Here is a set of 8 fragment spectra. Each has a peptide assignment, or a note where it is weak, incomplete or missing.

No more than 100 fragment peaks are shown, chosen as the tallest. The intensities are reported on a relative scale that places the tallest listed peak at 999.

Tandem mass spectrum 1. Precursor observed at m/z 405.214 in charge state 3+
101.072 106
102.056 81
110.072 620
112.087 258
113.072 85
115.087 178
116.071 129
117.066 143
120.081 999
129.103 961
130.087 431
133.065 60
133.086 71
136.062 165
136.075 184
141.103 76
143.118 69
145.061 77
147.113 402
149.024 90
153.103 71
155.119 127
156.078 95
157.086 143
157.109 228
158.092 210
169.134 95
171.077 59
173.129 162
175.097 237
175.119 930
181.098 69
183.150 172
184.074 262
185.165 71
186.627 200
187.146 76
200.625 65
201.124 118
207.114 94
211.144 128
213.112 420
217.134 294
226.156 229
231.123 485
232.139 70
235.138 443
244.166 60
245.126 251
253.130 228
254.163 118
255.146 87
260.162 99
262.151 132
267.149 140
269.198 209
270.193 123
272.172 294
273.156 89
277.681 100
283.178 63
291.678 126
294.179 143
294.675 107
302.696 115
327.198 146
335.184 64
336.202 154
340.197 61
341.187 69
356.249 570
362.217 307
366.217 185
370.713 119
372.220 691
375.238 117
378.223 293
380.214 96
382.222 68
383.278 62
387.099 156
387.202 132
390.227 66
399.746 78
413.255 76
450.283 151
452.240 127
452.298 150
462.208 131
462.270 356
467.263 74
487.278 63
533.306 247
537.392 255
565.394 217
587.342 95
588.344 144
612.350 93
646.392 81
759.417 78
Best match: RRSS(+79.97)LASLSR at M+1, 65%; alternatively RRS(+79.97)SLASLSR at M+1, 15%
Same sequence; the site is what is uncertain.
Protein match: Cell wall proline rich protein (NCU02637, Q7SDA9)
Fragment ions (first sequence):
175.119,y1+
372.220,prec-H3PO4+++
235.138,b4-H3PO4++
462.270,y4+
112.087,immonium R-NH3
245.126,y2-NH3+
533.306,y5+
157.109,b2++
158.092,y1-NH3+
327.198,b6-H3PO4++
262.151,y2+
291.678,b5-H3PO4++
370.713,b7-H3PO4++
375.238,y3+
646.392,y6+
200.625,b3++

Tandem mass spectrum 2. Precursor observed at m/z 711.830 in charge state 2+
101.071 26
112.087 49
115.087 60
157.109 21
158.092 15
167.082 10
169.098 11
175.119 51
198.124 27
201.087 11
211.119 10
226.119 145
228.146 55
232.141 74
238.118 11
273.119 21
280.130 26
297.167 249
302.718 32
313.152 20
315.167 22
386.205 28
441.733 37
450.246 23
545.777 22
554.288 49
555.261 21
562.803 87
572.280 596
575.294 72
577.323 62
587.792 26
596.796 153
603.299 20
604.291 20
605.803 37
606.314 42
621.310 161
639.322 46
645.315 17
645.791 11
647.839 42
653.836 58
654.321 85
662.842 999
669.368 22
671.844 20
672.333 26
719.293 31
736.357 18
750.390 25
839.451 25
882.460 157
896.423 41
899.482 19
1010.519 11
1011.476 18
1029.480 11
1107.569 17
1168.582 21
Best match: not identified

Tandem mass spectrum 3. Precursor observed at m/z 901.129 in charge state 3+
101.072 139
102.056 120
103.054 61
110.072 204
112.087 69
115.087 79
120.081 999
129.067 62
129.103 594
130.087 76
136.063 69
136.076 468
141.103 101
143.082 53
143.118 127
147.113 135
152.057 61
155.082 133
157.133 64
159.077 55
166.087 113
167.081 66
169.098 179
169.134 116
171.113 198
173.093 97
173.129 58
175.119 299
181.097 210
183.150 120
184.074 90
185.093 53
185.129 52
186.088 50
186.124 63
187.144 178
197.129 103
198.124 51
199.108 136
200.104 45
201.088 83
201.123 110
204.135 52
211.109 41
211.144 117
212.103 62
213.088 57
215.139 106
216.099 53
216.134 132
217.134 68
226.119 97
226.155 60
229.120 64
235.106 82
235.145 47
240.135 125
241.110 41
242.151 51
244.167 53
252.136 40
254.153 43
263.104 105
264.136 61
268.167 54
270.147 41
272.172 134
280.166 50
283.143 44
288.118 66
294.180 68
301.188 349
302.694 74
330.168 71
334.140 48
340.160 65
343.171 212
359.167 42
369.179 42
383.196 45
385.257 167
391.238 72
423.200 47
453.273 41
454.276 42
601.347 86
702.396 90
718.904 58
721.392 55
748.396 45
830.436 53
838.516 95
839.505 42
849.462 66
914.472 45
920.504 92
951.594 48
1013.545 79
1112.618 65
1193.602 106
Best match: GLSKPLLELM(+15.99)PTLGTDAFTFS(+79.97)PIR at M+1, 45%
Fragment ions:
120.081,immonium F
175.119,y1+
171.113,b2+
385.257,y3+
143.118,a2+
240.135,b3-H2O+
102.056,immonium E
1193.602,y11-H3PO4+
838.516,b8+
920.504,y8-H3PO4+
702.396,y6-H3PO4+
601.347,y5-H3PO4+
112.087,immonium R-NH3
288.118,int. TDA
849.462,y7-H3PO4+
242.151,b5++
951.594,b9+
334.140,int. DAF
454.276,y4-H3PO4+
453.273,int. PLLE

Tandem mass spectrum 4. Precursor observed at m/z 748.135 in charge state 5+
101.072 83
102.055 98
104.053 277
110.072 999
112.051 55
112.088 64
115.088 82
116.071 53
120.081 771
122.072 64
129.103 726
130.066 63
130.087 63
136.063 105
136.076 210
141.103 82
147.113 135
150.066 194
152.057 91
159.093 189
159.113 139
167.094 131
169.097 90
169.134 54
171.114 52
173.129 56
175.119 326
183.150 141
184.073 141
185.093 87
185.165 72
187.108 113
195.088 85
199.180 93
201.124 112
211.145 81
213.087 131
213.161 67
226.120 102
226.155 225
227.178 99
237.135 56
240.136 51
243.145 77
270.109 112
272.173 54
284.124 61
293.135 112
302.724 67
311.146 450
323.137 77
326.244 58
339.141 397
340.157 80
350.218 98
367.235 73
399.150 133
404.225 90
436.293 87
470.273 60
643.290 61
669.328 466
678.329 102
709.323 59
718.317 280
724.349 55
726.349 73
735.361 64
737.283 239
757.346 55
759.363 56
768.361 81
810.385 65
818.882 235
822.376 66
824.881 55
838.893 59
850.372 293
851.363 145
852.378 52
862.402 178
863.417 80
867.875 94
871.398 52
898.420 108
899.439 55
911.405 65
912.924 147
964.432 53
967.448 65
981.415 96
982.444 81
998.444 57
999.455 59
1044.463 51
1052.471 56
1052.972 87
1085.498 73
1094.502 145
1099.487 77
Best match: GSGHPDADLMNNKLPEHTSPSDVRDS(+79.97)YTTEQTR at M+1, 85%
Protein match: MARVEL domain-containing protein (NCU03735, Q1K7X4)
Fragment ions:
110.072,immonium H
669.328,y11-H3PO4++
311.146,a4+
339.141,b4+
175.119,y1+
850.372,b9+
718.317,y11++
104.053,immonium M
737.283,b8+
818.882,y14-H3PO4++
136.076,immonium Y
862.402,y15-H3PO4++
912.924,y16-H3PO4++
1094.502,y19-H3PO4++
184.073,b3-H2O+
399.150,int. PDAD
898.420,y7+
102.055,immonium E
981.415,b10+
867.875,y14++
404.225,y3+
101.072,immonium Q
822.376,a9+
967.448,y8-H3PO4+
735.361,y6+
112.088,immonium R-NH3
284.124,int. PDA
470.273,int. NNKL
838.893,b16++
709.323,y11-H2O++

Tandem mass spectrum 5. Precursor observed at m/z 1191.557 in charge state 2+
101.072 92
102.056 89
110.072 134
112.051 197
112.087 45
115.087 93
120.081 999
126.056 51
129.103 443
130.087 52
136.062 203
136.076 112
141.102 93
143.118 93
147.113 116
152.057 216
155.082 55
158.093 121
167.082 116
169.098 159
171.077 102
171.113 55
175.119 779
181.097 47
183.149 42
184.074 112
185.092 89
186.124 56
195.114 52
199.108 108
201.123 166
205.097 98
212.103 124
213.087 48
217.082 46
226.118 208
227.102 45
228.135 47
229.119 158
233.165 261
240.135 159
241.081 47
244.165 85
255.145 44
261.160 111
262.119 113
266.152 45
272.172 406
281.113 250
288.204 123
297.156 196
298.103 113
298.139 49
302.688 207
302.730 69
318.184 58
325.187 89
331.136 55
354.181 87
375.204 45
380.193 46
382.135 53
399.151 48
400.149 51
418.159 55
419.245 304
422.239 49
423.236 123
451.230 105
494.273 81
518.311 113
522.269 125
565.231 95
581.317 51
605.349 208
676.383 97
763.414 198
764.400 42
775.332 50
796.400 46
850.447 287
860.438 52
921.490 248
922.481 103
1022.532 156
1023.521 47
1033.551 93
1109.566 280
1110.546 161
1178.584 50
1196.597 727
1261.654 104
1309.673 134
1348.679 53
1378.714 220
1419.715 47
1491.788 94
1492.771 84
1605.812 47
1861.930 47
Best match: IFGGSTDNLS(+79.97)ISSTASSASVMIR at M+1, 99%
Protein match: Protein BNI4 (NCU00064, Q7RX86)
Fragment ions:
120.081,immonium F
175.119,y1+
1196.597,y12+
419.245,y3+
850.447,y8+
1109.566,y11+
233.165,a2+
921.490,y9+
1378.714,y14-H3PO4+
605.349,y5+
763.414,y7+
201.123,int. IS
1022.532,y10+
1309.673,y13+
288.204,y2+
158.093,y1-NH3+
262.119,int. FGG
518.311,y4+
261.160,b2+
205.097,int. FG
676.383,y6+
1491.788,y15-H3PO4+
318.184,b3+
418.159,int. STDN
1178.584,y12-H2O+
775.332,b8-NH3+
228.135,int. NL
217.082,int. TD
112.087,immonium R-NH3
375.204,b4+

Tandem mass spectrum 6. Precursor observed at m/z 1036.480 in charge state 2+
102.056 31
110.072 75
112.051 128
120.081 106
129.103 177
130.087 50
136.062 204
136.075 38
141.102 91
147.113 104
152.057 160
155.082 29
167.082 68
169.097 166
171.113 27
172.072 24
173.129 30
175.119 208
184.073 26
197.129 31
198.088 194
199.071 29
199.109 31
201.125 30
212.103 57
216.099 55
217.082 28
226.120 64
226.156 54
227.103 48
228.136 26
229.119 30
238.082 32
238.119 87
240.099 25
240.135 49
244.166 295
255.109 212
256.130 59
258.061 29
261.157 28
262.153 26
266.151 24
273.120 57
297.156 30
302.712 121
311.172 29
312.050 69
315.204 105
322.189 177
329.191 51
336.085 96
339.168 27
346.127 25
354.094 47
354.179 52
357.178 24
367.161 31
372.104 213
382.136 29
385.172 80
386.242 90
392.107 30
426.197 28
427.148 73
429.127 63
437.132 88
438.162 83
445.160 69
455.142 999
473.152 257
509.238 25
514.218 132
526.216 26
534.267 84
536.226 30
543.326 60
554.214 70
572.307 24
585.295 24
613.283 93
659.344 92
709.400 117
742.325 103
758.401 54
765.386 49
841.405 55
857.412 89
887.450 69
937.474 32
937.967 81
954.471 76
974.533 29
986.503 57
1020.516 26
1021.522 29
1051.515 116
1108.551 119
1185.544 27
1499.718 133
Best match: EENTVPASEEVEVSADAAPK, 90%
Protein match: 40S ribosomal protein S12 (NCU06432, Q7RV74)
Fragment ions:
244.166,y2+
129.103,y1-H2O+
1499.718,y15+
315.204,y3+
147.113,y1+
659.344,y7+
386.242,y4+
887.450,y9+
758.401,y8+
226.156,y2-H2O+
130.087,y1-NH3+
102.056,a1+
1185.544,b11+
572.307,y6+

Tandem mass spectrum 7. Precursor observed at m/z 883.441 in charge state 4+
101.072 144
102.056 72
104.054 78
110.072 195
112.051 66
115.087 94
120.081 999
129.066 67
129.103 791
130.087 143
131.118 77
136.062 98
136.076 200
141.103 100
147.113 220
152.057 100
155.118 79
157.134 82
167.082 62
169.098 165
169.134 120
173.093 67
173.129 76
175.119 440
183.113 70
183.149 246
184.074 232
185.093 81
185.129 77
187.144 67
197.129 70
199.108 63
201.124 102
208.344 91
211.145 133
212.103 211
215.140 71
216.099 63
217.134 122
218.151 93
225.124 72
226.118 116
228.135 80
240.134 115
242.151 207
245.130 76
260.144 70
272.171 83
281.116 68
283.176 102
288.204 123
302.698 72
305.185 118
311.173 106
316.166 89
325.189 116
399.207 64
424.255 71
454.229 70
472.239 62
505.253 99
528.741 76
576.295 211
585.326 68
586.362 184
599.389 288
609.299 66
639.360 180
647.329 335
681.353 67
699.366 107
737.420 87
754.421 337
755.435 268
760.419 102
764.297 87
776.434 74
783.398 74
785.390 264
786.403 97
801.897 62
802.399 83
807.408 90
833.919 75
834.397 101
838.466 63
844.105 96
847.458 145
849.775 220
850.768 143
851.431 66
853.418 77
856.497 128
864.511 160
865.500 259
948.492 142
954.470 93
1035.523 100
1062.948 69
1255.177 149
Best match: LQTEINPIVNPFATATGDSSTFGTLTSS(+79.97)PTLIR at M+1, 60%; alternatively LQTEINPIVNPFATATGDSSTFGTLTS(+79.97)SPTLIR at M+1, 25%; alternatively LQTEINPIVN(+0.98)PFATATGDSSTFGTLTS(+79.97)SPTLIR, 5%
Protein match: Protein kinase (stk-26, Q1K7L4)
Fragment ions (first sequence):
120.081,immonium F
175.119,y1+
599.389,y5+
755.435,y7-H3PO4+
576.295,y10-NH3++
242.151,b2+
101.072,immonium Q
856.497,y8-H3PO4+
288.204,y2+
325.189,b3-H2O+
699.366,b6+
311.173,int. VNP
954.470,y8+
316.166,int. PFA
853.418,y7+
102.056,immonium E
225.124,b2-NH3+
424.255,int. NPIV
454.229,b4-H2O+
585.326,b5+
681.353,b6-H2O+
472.239,b4+

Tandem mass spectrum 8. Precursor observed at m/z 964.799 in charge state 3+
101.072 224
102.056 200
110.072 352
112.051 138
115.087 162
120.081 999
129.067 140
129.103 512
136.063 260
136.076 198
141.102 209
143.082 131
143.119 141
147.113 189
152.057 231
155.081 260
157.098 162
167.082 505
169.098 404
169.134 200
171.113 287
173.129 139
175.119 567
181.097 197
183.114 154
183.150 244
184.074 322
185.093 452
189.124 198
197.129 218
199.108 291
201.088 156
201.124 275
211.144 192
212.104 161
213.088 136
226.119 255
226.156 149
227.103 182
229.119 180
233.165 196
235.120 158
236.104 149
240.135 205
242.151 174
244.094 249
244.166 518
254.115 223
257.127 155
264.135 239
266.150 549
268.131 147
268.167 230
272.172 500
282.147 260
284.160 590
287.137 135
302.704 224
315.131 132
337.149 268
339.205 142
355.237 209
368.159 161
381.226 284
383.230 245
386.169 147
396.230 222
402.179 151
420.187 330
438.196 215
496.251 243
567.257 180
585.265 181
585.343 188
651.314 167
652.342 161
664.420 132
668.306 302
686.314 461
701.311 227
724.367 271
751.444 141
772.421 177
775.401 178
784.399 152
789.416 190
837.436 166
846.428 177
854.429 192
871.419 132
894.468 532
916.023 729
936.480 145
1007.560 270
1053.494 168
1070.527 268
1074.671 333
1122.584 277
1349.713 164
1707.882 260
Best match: SS(+79.97)PTTFTPSVVPSSNSLDLGILDDHPK at M+1, 30%; alternatively SSPTTFT(+79.97)PSVVPSSNSLDLGILDDHPK at M+1, 25%; alternatively S(+79.97)SPTTFTPSVVPSSNSLDLGILDDHPK at M+1, 10%; alternatively SSPTTFTPS(+79.97)VVPSSNSLDLGILDDHPK at M+1, 10%
Same sequence; the site is what is uncertain.
Fragment ions (first sequence):
120.081,immonium F
894.468,y8+
244.166,y2+
129.103,y1-H2O+
110.072,immonium H
381.226,y3+
1122.584,y10+
724.367,y6+
1007.560,y9+
1707.882,y16+
496.251,y4+
254.115,b3-H3PO4+
854.429,y16++
147.113,y1+
837.436,y7+
226.156,y2-H2O+

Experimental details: The biological material was derived from Neurospora crassa. The peptides result from digestion with trypsin. The instrument was Q Exactive.